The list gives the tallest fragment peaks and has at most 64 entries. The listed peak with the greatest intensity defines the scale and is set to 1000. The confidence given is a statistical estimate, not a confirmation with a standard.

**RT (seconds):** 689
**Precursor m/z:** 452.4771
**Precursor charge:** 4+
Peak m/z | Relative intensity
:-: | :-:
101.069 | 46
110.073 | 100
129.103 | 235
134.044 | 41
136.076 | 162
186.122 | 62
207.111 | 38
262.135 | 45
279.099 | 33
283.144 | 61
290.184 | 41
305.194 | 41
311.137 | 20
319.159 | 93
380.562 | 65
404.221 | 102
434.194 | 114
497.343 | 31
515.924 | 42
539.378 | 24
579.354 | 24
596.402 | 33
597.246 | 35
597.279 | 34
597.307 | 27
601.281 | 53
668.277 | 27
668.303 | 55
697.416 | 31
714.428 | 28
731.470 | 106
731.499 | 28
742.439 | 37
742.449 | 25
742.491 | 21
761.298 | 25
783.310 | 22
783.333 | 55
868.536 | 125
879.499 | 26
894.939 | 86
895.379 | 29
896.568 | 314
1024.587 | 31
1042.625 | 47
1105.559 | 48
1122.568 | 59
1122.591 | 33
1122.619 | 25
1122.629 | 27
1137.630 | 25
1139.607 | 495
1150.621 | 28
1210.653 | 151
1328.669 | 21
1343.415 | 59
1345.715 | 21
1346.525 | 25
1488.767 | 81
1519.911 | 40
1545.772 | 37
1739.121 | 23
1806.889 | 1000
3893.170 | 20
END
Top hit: RLLRGHDQYAYDGKD (99%)
Elemental formula: C78H119N25O25
Share of listed intensity explained: 56%
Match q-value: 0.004
Protein match: HLA class I histocompatibility antigen, B alpha chain (HLA-B, P01889)
Position in protein: 132-146
Neutral mass: 1805.879 Da
Order taken from the database: R1-R4, H6-Y9
Peaks accounted for:
101.069: Imm-Q
110.073: Imm-H
134.044: y1
136.076: Imm-Y
262.135: y2
290.184: b5-NH3++
319.159: y3
404.221: b10+++
434.194: y4
515.924: b13+++
539.378: b4
579.354: b5-NH3
596.402: b5
597.246: y5
597.307: b10-NH3++
668.277: y6
1122.591: b9-NH3
1139.607: b9
1210.653: b10
1488.767: b12
1545.772: b13
1806.889: parent

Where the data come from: Source organism: Homo sapiens. The sample: run type: fraction series; strain: IHW09004; material: HLA-homozygous B lymphoblastoid cells; medium: RPMI with 15% fetal bovine serum and sodium pyruvate; extract: HLA-DQ-bound peptides (SPVL3 antibody affinity eluate); fraction: RP-HPLC fraction 17. Sample preparation did not include digestion with a protease. The instrument was TripleTOF 5600.